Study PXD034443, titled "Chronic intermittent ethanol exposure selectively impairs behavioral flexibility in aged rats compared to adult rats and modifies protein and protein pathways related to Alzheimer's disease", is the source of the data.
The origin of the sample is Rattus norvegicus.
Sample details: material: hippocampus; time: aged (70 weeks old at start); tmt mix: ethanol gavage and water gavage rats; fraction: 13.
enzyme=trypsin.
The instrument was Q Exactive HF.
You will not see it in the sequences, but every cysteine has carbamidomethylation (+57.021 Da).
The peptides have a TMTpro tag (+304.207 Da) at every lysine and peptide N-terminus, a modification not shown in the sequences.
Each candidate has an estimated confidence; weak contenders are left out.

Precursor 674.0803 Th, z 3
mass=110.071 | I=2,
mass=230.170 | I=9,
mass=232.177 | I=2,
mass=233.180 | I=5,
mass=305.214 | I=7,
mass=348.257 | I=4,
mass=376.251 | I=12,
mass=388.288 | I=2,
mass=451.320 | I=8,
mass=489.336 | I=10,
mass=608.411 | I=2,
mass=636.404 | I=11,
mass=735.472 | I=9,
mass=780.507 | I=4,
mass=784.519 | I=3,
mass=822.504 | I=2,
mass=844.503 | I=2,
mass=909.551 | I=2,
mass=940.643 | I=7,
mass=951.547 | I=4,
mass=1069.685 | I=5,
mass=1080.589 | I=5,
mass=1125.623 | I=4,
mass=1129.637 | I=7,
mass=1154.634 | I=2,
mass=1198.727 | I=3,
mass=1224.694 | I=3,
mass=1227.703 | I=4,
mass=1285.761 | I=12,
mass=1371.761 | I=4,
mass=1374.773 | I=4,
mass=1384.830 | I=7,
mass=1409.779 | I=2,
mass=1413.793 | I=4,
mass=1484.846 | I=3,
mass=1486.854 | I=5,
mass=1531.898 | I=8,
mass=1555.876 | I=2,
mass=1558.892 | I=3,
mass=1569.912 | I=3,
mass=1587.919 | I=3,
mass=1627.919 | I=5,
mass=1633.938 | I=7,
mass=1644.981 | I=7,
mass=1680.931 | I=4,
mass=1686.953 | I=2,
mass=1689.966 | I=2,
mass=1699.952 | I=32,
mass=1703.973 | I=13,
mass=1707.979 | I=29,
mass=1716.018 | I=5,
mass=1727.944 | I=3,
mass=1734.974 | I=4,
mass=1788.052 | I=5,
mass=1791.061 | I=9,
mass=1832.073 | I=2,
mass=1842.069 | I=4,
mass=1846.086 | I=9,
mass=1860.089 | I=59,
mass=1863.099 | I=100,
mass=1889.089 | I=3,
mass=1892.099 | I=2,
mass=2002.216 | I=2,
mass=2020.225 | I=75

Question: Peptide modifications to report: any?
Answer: No reportable modification.

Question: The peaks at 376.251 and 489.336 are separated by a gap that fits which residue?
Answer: The difference is 113.085, which corresponds to leucine or isoleucine (L/I), residue mass 113.084.

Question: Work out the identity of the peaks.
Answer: 305.214 = cleaved tag, 348.257 = a1, 376.251 = b1, 451.320 = y1, 489.336 = b2, 608.411 = a3, 636.404 = b3, 735.472 = b4, 822.504 = b5, 940.643 = y3, 951.547 = b6, 1069.685 = y4, 1080.589 = b7, 1198.727 = y5, 1285.761 = y6, 1384.830 = y7, 1531.898 = y8, 1569.912 = b9, 1644.981 = y9, 2020.225 = parent

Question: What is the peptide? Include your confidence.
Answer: ALFVSEEGKK (almost certain, 99%)

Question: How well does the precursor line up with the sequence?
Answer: The theoretical value, m/z 674.0801, yields a relative error of +0.2 ppm.